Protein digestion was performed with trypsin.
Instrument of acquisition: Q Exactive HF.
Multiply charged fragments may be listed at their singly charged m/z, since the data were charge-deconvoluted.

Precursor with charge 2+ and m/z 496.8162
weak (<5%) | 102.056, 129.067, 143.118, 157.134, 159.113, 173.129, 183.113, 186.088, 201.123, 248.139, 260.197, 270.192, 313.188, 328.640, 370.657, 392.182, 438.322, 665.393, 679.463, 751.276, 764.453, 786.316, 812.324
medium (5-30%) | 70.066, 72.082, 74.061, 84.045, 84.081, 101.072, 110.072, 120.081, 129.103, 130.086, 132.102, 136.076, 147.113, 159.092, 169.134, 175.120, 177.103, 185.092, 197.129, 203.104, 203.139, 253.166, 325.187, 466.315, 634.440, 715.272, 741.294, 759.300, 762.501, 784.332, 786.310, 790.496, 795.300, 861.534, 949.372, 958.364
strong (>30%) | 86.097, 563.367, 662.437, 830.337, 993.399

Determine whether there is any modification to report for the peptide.
No, there is none to report.

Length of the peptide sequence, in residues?
9 amino acid residues.

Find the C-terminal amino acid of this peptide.
L/I, that is, leucine or isoleucine.

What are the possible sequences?
  IRPVPVQAL (prob. 0.99)

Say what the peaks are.
* 86.10 = immonium L/I
* 563.37 = b5
* 662.44 = b6
* 466.32 = b4
* 101.07 = immonium Q
* 70.07 = immonium P
* 790.50 = b7
* 203.14 = y2
* 132.10 = y1
* 72.08 = immonium V
* 634.44 = a6
* 84.05 = immonium Q-NH3
* 325.19 = internal-PVQ
* 762.50 = a7
* 253.17 = b2-NH3
* 861.53 = b8
* 313.19 = y3-H2O
* 438.32 = a4
* 270.19 = b2